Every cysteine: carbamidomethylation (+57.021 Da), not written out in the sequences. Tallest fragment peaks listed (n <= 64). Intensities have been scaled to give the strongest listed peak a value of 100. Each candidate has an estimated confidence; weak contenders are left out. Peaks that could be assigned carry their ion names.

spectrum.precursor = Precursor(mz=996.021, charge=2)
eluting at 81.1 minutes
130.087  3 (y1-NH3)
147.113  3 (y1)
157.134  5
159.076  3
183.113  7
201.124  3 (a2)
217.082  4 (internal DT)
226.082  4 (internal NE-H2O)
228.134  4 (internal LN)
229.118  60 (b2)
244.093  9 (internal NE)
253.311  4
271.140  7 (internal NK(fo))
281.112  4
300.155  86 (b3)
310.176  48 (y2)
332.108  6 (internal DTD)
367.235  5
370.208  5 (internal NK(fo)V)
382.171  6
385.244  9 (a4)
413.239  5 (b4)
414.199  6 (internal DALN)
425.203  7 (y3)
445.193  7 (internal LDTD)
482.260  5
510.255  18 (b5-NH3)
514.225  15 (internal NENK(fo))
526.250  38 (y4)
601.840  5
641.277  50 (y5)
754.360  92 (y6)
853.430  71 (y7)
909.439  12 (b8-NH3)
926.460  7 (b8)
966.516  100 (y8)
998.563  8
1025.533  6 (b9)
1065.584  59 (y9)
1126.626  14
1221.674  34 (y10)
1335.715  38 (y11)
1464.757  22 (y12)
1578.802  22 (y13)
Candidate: IDALNENK(fo)VLVLDTDYK (prob. 0.90)
Modified residues: formylation on K8 | Theoretical neutral mass: 1990.0259 Da | Matched intensity: 93% | Residues whose order the peaks leave open: I1-D2

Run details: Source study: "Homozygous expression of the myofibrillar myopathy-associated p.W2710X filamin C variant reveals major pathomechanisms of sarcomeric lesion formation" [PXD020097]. The sample was taken from Mus musculus. Sample conditions: material: soleus muscle fiber sarcoplasm, laser-microdissected; extract: tryptic digest. Peptides were produced with trypsin as the protease. Mass spectrometer: Q Exactive.